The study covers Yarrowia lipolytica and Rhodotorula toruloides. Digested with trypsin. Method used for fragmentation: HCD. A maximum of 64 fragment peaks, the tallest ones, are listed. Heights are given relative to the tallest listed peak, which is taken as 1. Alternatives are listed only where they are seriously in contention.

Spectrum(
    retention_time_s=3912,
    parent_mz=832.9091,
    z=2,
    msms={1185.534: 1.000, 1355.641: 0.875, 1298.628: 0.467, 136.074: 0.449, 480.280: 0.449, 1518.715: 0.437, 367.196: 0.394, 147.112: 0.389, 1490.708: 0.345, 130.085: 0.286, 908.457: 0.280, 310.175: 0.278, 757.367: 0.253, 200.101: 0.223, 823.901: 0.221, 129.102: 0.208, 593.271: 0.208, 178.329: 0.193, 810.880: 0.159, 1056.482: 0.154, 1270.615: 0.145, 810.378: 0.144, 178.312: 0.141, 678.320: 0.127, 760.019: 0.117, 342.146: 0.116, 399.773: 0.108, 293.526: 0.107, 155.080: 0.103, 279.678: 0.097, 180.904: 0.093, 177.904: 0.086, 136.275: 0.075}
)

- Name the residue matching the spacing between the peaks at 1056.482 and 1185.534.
  Peak-to-peak difference 129.052; matches glutamate (E), residue mass 129.043.

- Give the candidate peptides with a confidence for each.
  C(nem)ISTARPMAELGYK - 0.99

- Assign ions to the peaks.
  y1-H2O at 129.102, y1-NH3 at 130.085, imm(Y) at 136.074, y1 at 147.112, y2 at 310.175, b2 at 342.146, y3 at 367.196, y4 at 480.280, b10(2+) at 593.271, b12(2+) at 678.320, b6 at 757.367, p-H2O(2+) at 823.901, y8 at 908.457, b9 at 1056.482, b10 at 1185.534, a11 at 1270.615, b11 at 1298.628, b12 at 1355.641, a13 at 1490.708, b13 at 1518.715